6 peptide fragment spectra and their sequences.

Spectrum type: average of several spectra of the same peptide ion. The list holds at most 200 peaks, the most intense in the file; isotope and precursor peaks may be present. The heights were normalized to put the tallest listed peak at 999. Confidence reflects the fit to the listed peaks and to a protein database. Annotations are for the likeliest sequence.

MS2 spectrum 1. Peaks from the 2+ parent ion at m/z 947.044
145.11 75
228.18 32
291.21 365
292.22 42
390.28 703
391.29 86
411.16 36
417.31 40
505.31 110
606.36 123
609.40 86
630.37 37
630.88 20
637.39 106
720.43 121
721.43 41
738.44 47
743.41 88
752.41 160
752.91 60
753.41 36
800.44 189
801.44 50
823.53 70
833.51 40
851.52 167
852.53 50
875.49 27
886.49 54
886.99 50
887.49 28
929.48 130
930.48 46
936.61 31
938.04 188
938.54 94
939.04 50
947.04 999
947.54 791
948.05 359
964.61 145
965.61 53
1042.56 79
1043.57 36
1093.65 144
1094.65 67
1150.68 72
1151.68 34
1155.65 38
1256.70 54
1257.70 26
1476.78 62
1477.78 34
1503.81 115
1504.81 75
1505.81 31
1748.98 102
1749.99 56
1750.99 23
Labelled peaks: 291.21 = y1, 390.28 = y2, 505.31 = y3, 606.36 = y4, 743.41 = y5, 800.44 = y6, 929.48 = y7, 1042.56 = y8, 1155.65 = y9, 1256.70 = y10, 1476.78 = y12, 417.31 = b1, 637.39 = b3, 738.44 = b4, 851.52 = b5, 964.61 = b6, 1093.65 = b7, 1150.68 = b8, 1503.81 = b11, 752.41 = b11²⁺, 720.43 = b4-H2O, 833.51 = b5-H2O, 609.40 = a3, 823.53 = a5, 936.61 = a6, 938.04 = precursor-H2O²⁺, 947.04 = precursor²⁺, 411.16 = internal GHTD, 145.11 = whole tag, 292.22 = y1 M+1, 391.29 = y2 M+1, 721.43 = b4-H2O M+1, 752.91 = b11²⁺ M+1, 753.41 = b11²⁺ M+2, 801.44 = y6 M+1, 852.53 = b5 M+1, 930.48 = y7 M+1, 938.54 = precursor-H2O²⁺ M+1, 939.04 = precursor-H2O²⁺ M+2, 947.54 = precursor²⁺ M+1, 948.05 = precursor²⁺ M+2, 965.61 = b6 M+1, 1043.57 = y8 M+1, 1094.65 = b7 M+1, 1151.68 = b8 M+1, 1257.70 = y10 M+1, 1477.78 = y12 M+1, 1504.81 = b11 M+1, 1505.81 = b11 M+2
Best candidate: (+144.10)-K(+144.10)GYTLIEGHTDVK(+144.10) (99%)
Backbone bonds with an ion: 11 of 12

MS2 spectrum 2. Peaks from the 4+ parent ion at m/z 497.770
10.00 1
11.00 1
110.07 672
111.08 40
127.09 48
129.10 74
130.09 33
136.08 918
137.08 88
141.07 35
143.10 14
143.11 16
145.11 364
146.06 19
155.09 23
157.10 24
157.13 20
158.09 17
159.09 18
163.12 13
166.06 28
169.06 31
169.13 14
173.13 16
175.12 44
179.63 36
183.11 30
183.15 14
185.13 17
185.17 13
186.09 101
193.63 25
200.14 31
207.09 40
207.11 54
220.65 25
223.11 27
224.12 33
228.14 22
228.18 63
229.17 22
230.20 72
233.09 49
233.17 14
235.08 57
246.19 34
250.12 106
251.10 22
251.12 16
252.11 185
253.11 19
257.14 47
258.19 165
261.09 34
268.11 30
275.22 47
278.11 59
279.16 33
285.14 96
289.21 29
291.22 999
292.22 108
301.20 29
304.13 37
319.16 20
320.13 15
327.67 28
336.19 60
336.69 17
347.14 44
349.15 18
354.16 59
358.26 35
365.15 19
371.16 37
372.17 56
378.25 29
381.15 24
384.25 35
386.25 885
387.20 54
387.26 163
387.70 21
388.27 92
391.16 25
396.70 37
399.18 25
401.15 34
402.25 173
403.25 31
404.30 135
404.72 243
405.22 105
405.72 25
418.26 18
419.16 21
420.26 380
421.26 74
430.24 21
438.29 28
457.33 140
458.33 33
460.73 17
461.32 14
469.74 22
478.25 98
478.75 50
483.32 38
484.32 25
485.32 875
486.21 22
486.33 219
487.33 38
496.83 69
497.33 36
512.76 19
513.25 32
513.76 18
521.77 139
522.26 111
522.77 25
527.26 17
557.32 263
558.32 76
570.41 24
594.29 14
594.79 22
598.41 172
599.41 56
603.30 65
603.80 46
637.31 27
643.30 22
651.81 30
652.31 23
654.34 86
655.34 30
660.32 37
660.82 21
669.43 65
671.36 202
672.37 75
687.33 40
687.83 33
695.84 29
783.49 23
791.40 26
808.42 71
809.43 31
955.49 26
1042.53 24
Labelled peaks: 291.22 = y1, 420.26 = y2, 557.32 = y3, 279.16 = y3²⁺, 671.36 = y4, 336.19 = y4²⁺, 808.42 = y5, 404.72 = y5²⁺, 955.49 = y6, 478.25 = y6²⁺, 1042.53 = y7, 521.77 = y7²⁺, 603.30 = y8²⁺, 660.32 = y9²⁺, 695.84 = y10²⁺, 258.19 = b1, 386.25 = b2, 485.32 = b3, 598.41 = b4, 783.49 = b6, 402.25 = y2-H2O, 654.34 = y4-NH3, 327.67 = y4-NH3²⁺, 791.40 = y5-NH3, 469.74 = y6-NH3²⁺, 512.76 = y7-H2O²⁺, 513.25 = y7-NH3²⁺, 594.29 = y8-H2O²⁺, 594.79 = y8-NH3²⁺, 651.81 = y9-NH3²⁺, 687.33 = y10-NH3²⁺, 230.20 = a1, 358.26 = a2, 457.33 = a3, 570.41 = a4, 157.13 = internal LA-CO, 158.09 = internal AN-CO, 185.13 = internal LA, 186.09 = internal AN, 200.14 = internal QV-CO, 223.11 = internal YS-CO, 224.12 = internal HN-CO, 228.14 = internal QV, 233.09 = internal YS-H2O, 250.12 = internal NY-CO, 251.10 = internal YS, 252.11 = internal HN, 257.14 = internal FH-CO, 278.11 = internal NY, 285.14 = internal FH, 347.14 = internal NYS-H2O, 349.15 = internal ANY, 354.16 = internal SFH-H2O, 365.15 = internal NYS, 372.17 = internal SFH, 381.15 = internal NHE, 399.18 = internal FHN, 486.21 = internal SFHN, 110.07 = H immonium, 136.08 = Y immonium, 145.11 = whole tag, 111.08 = H immonium M+1, 137.08 = Y immonium M+1, 251.12 = internal NY-CO M+1, 253.11 = internal HN M+1, 292.22 = y1 M+1, 336.69 = y4²⁺ M+1, 387.26 = b2 M+1, 388.27 = b2 M+2, 403.25 = y2-H2O M+1, 405.22 = y5²⁺ M+1, 405.72 = y5²⁺ M+2, 421.26 = y2 M+1, 458.33 = a3 M+1, 478.75 = y6²⁺ M+1, 486.33 = b3 M+1, 487.33 = b3 M+2, 513.76 = y7-NH3²⁺ M+1, 522.26 = y7²⁺ M+1, 522.77 = y7²⁺ M+2, 558.32 = y3 M+1, 599.41 = b4 M+1, 603.80 = y8²⁺ M+1, 652.31 = y9-NH3²⁺ M+1, 655.34 = y4-NH3 M+1, 660.82 = y9²⁺ M+1, 672.37 = y4 M+1, 687.83 = y10-NH3²⁺ M+1, 809.43 = y5 M+1
Best candidate: (+144.10)-IQVLANYSFHNHEK(+144.10) (99%)
Backbone bonds with an ion: 13 of 13

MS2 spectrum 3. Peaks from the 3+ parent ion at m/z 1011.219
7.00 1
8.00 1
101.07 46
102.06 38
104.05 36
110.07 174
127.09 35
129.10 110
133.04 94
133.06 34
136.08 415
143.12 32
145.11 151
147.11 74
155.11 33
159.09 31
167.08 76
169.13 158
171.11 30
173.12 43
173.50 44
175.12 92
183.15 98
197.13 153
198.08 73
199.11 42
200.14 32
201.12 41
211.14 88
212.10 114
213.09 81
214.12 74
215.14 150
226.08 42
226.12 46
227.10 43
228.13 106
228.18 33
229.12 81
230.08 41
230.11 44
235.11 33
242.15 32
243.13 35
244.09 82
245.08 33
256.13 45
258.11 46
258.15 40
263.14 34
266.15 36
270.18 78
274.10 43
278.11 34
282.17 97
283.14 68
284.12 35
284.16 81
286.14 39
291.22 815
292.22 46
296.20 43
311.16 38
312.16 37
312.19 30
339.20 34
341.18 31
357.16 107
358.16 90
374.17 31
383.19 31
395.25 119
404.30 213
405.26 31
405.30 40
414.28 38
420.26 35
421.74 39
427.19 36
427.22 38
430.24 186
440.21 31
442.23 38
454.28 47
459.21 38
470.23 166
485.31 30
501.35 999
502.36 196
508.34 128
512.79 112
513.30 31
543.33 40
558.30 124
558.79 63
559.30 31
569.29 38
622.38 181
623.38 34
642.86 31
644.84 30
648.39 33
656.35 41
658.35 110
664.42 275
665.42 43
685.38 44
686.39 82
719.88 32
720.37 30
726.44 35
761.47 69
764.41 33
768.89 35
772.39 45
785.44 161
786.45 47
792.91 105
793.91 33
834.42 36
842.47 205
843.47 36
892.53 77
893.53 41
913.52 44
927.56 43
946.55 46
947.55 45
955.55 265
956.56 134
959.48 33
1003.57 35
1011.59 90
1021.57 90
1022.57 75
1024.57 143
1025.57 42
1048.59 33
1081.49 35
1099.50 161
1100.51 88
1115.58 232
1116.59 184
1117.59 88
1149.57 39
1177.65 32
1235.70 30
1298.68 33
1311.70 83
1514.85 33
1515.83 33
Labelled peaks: 291.22 = y1, 404.30 = y2, 501.35 = y3, 664.42 = y4, 892.53 = y6, 1021.57 = y7, 1235.70 = y9, 282.17 = b1, 395.25 = b2, 508.34 = b3, 622.38 = b4, 785.44 = b5, 842.47 = b6, 421.74 = b6²⁺, 955.55 = b7, 1115.58 = b8, 558.30 = b8²⁺, 1311.70 = b10, 656.35 = b10²⁺, 792.91 = b13²⁺, 1003.57 = y7-H2O, 927.56 = a7, 143.12 = internal GI-CO, 169.13 = internal PV-CO, 171.11 = internal GI, 183.15 = internal PI-CO, 197.13 = internal PV, 200.14 = internal IN-CO, 201.12 = internal EV-CO, 211.14 = internal PI, 215.14 = internal LT, 228.13 = internal IN, 229.12 = internal EV, 243.13 = internal LE, 245.08 = internal ED, 266.15 = internal PVS-H2O, 274.10 = internal SGE, 278.11 = internal NY, 284.16 = internal PVS, 286.14 = internal GEV, 341.18 = internal PVSG, 357.16 = internal C(+57.02)PV, 358.16 = internal LED, 459.21 = internal TLED, 470.23 = internal PVSGE, 569.29 = internal PVSGEV, 102.06 = E immonium, 110.07 = H immonium, 133.04 = C(cam) immonium, 136.08 = Y immonium, 145.11 = whole tag, 292.22 = y1 M+1, 405.30 = y2 M+1, 502.36 = y3 M+1, 558.79 = b8²⁺ M+1, 559.30 = b8²⁺ M+2, 623.38 = b4 M+1, 665.42 = y4 M+1, 786.45 = b5 M+1, 843.47 = b6 M+1, 893.53 = y6 M+1, 956.56 = b7 M+1, 1022.57 = y7 M+1, 1116.59 = b8 M+1, 1117.59 = b8 M+2
Best candidate: (+144.10)-HIINYGIC(+57.02)PVSGEVLTLEDLYPIK(+144.10) (99%)
Backbone bonds with an ion: 17 of 23

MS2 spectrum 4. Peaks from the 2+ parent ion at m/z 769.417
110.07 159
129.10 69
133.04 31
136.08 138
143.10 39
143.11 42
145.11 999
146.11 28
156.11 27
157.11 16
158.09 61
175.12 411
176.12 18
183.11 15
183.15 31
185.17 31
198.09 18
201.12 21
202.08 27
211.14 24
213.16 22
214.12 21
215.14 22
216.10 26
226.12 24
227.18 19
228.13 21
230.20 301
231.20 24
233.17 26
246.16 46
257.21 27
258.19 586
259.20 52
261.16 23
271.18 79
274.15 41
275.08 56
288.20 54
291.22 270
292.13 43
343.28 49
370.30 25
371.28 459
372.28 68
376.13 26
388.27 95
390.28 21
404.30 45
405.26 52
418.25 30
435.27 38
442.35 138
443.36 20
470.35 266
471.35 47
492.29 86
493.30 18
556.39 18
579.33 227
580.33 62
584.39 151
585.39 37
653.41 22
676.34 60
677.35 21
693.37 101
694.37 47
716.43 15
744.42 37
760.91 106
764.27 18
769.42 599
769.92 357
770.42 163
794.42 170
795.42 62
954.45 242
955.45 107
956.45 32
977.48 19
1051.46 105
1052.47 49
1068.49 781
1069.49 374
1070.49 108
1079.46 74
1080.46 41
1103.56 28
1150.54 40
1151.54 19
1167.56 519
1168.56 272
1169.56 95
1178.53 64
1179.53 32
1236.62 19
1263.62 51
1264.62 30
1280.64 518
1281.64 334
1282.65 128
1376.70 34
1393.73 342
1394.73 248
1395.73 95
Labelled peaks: 175.12 = y1, 288.20 = y2, 435.27 = y3, 492.29 = y4, 579.33 = y5, 693.37 = y6, 794.42 = y7, 954.45 = y8, 1068.49 = y9, 1167.56 = y10, 1280.64 = y11, 258.19 = b1, 371.28 = b2, 470.35 = b3, 584.39 = b4, 744.42 = b5, 1103.56 = b9, 157.11 = y1-H2O, 158.09 = y1-NH3, 271.18 = y2-NH3, 418.25 = y3-NH3, 676.34 = y6-NH3, 1051.46 = y9-NH3, 1150.54 = y10-NH3, 1263.62 = y11-NH3, 230.20 = a1, 343.28 = a2, 442.35 = a3, 556.39 = a4, 716.43 = a5, 760.91 = precursor-NH3²⁺, 769.42 = precursor²⁺, 185.17 = internal LV-CO, 198.09 = internal TN-H2O, 202.08 = internal NS, 213.16 = internal LV, 214.12 = internal VN, 216.10 = internal TN, 233.17 = internal FI-CO, 261.16 = internal FI, 275.08 = internal NC(+57.02), 292.13 = internal SGF, 376.13 = internal NC(+57.02)T, 133.04 = C(cam) immonium, 145.11 = whole tag, 146.11 = whole tag M+1, 176.12 = y1 M+1, 231.20 = a1 M+1, 259.20 = b1 M+1, 372.28 = b2 M+1, 443.36 = a3 M+1, 471.35 = b3 M+1, 493.30 = y4 M+1, 580.33 = y5 M+1, 585.39 = b4 M+1, 677.35 = y6-NH3 M+1, 694.37 = y6 M+1, 769.92 = precursor²⁺ M+1, 770.42 = precursor²⁺ M+2, 795.42 = y7 M+1, 955.45 = y8 M+1, 956.45 = y8 M+2, 1052.47 = y9-NH3 M+1, 1069.49 = y9 M+1, 1070.49 = y9 M+2, 1151.54 = y10-NH3 M+1, 1168.56 = y10 M+1, 1169.56 = y10 M+2, 1264.62 = y11-NH3 M+1, 1281.64 = y11 M+1, 1282.65 = y11 M+2
Best candidate: (+144.10)-ILVNC(+57.02)TNSGFIR (99%)
Backbone bonds with an ion: 11 of 11

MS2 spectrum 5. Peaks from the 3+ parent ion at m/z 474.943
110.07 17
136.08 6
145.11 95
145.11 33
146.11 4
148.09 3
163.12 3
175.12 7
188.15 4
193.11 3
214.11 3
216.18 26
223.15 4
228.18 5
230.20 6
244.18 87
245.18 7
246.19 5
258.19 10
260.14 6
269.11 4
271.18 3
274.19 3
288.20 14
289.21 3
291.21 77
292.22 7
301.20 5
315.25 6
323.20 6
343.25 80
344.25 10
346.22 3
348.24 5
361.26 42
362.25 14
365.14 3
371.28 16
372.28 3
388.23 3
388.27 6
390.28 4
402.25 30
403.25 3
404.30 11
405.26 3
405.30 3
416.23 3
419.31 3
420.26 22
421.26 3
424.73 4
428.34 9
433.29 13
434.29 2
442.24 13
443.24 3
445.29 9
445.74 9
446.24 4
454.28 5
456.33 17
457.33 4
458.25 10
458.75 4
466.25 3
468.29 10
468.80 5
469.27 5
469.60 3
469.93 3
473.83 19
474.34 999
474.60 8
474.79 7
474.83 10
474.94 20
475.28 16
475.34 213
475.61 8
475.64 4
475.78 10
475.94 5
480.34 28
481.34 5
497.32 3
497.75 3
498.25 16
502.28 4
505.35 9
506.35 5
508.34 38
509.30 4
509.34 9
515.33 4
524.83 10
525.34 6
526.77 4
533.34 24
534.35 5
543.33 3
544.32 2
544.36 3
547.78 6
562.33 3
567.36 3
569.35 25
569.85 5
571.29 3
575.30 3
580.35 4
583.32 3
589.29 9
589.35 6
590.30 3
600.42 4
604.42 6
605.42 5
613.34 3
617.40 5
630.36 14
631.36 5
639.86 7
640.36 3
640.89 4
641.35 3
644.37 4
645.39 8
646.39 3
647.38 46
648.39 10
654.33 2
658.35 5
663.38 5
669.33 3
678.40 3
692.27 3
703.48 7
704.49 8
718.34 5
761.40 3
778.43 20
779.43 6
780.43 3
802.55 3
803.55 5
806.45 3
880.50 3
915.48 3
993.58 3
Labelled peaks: 291.21 = y1, 420.26 = y2, 533.34 = y3, 647.38 = y4, 778.43 = y5, 915.48 = y6, 458.25 = y6²⁺, 526.77 = y7²⁺, 583.32 = y8²⁺, 258.19 = b1, 371.28 = b2, 508.34 = b3, 645.39 = b4, 323.20 = b4²⁺, 445.74 = b6²⁺, 502.28 = b7²⁺, 274.19 = y1-NH3, 402.25 = y2-H2O, 515.33 = y3-H2O, 630.36 = y4-NH3, 761.40 = y5-NH3, 230.20 = a1, 480.34 = a3, 617.40 = a4, 469.27 = precursor-NH3³⁺, 474.94 = precursor³⁺, 110.07 = H immonium, 145.11 = whole tag, 146.11 = whole tag M+1, 292.22 = y1 M+1, 372.28 = b2 M+1, 403.25 = y2-H2O M+1, 421.26 = y2 M+1, 446.24 = b6²⁺ M+1, 458.75 = y6²⁺ M+1, 469.60 = precursor-NH3³⁺ M+1, 469.93 = precursor-NH3³⁺ M+2, 475.28 = precursor³⁺ M+1, 475.61 = precursor³⁺ M+2, 475.94 = precursor³⁺ M+3, 481.34 = a3 M+1, 509.34 = b3 M+1, 534.35 = y3 M+1, 631.36 = y4-NH3 M+1, 646.39 = b4 M+1, 648.39 = y4 M+1, 779.43 = y5 M+1, 780.43 = y5 M+2
Best candidate: (+144.10)-LIHHMNLEK(+144.10) (99%)
Backbone bonds with an ion: 8 of 8

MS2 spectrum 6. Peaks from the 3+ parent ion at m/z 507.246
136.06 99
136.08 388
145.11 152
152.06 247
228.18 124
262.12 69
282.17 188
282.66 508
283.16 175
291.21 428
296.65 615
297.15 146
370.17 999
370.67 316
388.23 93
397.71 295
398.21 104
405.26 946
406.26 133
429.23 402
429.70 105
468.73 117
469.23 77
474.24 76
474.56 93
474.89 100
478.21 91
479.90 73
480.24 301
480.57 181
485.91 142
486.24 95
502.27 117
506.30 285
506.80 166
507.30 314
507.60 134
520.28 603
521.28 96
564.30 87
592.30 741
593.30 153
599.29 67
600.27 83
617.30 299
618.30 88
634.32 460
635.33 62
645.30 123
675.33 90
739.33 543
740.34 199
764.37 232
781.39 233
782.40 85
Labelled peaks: 291.21 = y1, 405.26 = y2, 520.28 = y3, 634.32 = y4, 781.39 = y5, 282.17 = b1, 429.23 = b2, 592.30 = b3, 296.65 = b3²⁺, 739.33 = b4, 370.17 = b4²⁺, 388.23 = y2-NH3, 502.27 = y3-H2O, 617.30 = y4-NH3, 764.37 = y5-NH3, 675.33 = b4-CH4SO, 564.30 = a3, 485.91 = precursor-CH4SO³⁺, 262.12 = internal FN, 136.08 = Y immonium, 145.11 = whole tag, 297.15 = b3²⁺ M+1, 370.67 = b4²⁺ M+1, 406.26 = y2 M+1, 486.24 = precursor-CH4SO³⁺ M+1, 521.28 = y3 M+1, 593.30 = b3 M+1, 618.30 = y4-NH3 M+1, 635.33 = y4 M+1, 740.34 = b4 M+1, 782.40 = y5 M+1
Best candidate: (+144.10)-HFYM(+15.99)FNDNK(+144.10) (99%)
Backbone bonds with an ion: 8 of 8

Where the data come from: The sample derives from Plasmodium falciparum. Fragmentation was done with HCD.